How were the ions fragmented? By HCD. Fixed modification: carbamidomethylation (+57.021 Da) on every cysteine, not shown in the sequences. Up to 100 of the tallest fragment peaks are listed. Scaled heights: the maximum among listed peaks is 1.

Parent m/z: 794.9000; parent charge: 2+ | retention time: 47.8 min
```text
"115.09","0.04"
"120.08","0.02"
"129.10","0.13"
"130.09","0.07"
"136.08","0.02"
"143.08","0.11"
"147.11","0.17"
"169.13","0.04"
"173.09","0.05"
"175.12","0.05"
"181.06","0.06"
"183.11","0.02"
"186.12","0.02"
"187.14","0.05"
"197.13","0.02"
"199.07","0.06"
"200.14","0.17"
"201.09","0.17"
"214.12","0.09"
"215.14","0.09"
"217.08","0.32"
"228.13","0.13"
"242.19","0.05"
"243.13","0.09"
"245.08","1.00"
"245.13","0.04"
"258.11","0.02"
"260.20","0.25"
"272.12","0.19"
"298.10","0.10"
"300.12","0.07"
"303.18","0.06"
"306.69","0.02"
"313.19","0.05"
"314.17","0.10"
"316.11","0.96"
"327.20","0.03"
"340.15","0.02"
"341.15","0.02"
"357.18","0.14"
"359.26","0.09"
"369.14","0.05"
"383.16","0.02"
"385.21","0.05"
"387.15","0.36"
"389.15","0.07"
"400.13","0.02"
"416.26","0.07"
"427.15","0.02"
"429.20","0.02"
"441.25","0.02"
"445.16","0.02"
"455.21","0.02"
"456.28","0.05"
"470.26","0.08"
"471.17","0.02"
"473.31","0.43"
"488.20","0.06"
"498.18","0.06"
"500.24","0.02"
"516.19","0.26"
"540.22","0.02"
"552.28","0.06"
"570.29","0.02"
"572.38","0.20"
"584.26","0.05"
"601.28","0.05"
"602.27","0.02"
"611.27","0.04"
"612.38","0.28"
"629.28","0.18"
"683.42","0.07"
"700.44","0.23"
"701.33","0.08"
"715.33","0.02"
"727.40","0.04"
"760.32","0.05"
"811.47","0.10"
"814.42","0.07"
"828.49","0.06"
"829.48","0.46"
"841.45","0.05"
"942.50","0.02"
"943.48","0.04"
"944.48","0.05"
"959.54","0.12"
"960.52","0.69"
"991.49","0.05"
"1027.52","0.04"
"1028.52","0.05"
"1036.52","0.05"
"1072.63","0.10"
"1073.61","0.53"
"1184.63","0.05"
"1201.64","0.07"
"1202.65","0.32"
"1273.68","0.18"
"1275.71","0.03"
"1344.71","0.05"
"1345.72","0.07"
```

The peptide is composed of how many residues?
Residue count: 14.

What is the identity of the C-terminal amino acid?
Lysine, written K.

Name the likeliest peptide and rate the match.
{"DEAAELMQ(+0.98)QVNVLK": 0.99}

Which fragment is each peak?
245.08 = b2, 316.11 = b3, 960.52 = y8, 1073.61 = y9, 829.48 = y7, 473.31 = y4, 387.15 = b4, 217.08 = a2, 1202.65 = y10, 516.19 = b5, 260.20 = y2, 700.44 = y6, 572.38 = y5, 272.12 = int(EAA), 1273.68 = y11, 629.28 = b6, 147.11 = y1, 200.14 = int(QV-28), 201.09 = int(EA), 357.18 = int(Q(+0.98)QV), 129.10 = y1-18, 228.13 = int(QV), 143.08 = int(AA), 298.10 = b3-18, 314.17 = int(AEL), 359.26 = y3, 215.14 = int(EL-28), 243.13 = int(EL), 214.12 = int(VN), 683.42 = y6-17, 130.09 = y1-17, 389.15 = int(MQ(+0.98)Q), 498.18 = b5-18, 1184.63 = y10-18, 601.28 = a6, 760.32 = b7, 369.14 = b4-18, 313.19 = int(VNV), 385.21 = int(AAEL), 173.09 = int(EA-28), 242.19 = y2-18, 456.28 = y4-17, 943.48 = y8-17, 611.27 = b6-18, 115.09 = int(AA-28), 245.13 = int(LM), 327.20 = int(NVL), 186.12 = int(VN-28), 258.11 = int(Q(+0.98)Q), 441.25 = int(QVNV)

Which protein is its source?
Microtubule-associated protein RP/EB family member 1 (MAPRE1, Q15691), residues 191 to 204.

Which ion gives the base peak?
What appears at m/z 245.08 is b2, namely the first 2 residues (DE), charge 1+.

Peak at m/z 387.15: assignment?
The peak at m/z 387.15 is b4: the first 4 residues (DEAA), charge 1+.

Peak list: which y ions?
y1, y2, y3, y4, y5, y6, y7, y8, y9, y10 and y11.